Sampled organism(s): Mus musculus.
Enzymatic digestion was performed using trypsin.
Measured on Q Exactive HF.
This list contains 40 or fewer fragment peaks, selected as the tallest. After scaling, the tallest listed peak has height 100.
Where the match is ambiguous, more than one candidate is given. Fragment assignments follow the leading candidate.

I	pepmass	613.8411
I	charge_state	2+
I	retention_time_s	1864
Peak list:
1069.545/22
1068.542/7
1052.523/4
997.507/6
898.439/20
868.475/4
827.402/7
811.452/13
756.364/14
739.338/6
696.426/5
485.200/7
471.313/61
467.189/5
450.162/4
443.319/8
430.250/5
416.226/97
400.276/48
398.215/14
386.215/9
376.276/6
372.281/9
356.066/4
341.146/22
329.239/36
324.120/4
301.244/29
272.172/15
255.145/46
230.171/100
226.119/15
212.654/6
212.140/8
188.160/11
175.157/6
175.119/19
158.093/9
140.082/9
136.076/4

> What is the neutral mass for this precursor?
M = (m/z − 1.00728) × 2 = 1225.668 Da.

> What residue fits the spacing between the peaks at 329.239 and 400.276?
gap=71.037; residue=alanine (A); residue mass=71.037

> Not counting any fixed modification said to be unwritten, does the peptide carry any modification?
Yes, it bears a TMT 6/10/11-plex tag on the N-terminus.

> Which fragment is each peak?
175.119 is y1 +R; 272.172 is y2 +P; 416.226 is y4 +GS; 756.364 is y7 +PQD; 827.402 is y8 +A; 898.439 is y9 +A; 329.239 is b1 +[TMT6plex]-V; 400.276 is b2 +A; 471.313 is b3 +A; 696.426 is b5 +PQ; 811.452 is b6 +D; 868.475 is b7 +G; 158.093 is y1-17; 255.145 is y2-17; 398.215 is y4-18; 739.338 is y7-17; 301.244 is a1; 372.281 is a2; 443.319 is a3; 226.119 is internal PQ; 341.146 is internal PQD; 485.200 is internal PQDGS; 230.171 is tag ion

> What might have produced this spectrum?
[TMT6plex]-VAAPQDGSPR - 99%